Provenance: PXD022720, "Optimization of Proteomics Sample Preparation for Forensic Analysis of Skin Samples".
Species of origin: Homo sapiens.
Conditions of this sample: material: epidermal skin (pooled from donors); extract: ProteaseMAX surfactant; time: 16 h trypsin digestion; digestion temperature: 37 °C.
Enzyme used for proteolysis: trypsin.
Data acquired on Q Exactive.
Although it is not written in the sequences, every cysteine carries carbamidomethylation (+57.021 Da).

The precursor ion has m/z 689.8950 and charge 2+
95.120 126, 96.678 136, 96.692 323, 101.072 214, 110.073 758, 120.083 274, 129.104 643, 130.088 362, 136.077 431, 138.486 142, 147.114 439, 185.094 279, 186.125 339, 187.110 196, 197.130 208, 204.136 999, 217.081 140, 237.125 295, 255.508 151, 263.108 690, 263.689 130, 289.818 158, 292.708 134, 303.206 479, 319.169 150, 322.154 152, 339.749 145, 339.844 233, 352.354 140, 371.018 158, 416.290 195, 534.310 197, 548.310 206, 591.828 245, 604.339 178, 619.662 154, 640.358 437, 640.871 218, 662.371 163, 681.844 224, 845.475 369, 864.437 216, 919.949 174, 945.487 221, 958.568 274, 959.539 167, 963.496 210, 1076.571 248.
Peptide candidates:
#1 VPSHLQAETLVGK	0.99
Mods: none
Mass error: +10.0 ppm
Share of listed intensity explained: 60%
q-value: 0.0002
Protein match: Desmocollin-1 (DSC1, Q08554)
Protein positions: 37-49
Precursor neutral mass: 1377.775 Da
Residues whose order the peaks leave open: A7-T9
Assignments:
204.14  y2+
110.07  imm H
129.10  y1-H2O+
303.21  y3+
147.11  y1+
640.36  y12++
845.48  y8+
130.09  y1-NH3+
186.13  y2-H2O+
185.09  internal PS
958.57  y9+
1076.57  b10+
591.83  y11++
945.49  b9-H2O+
101.07  imm Q
963.50  b9+
197.13  b2+
548.31  y10++
534.31  b5+
187.11  y2-NH3+
416.29  y4+
662.37  b6+
322.15  internal PSH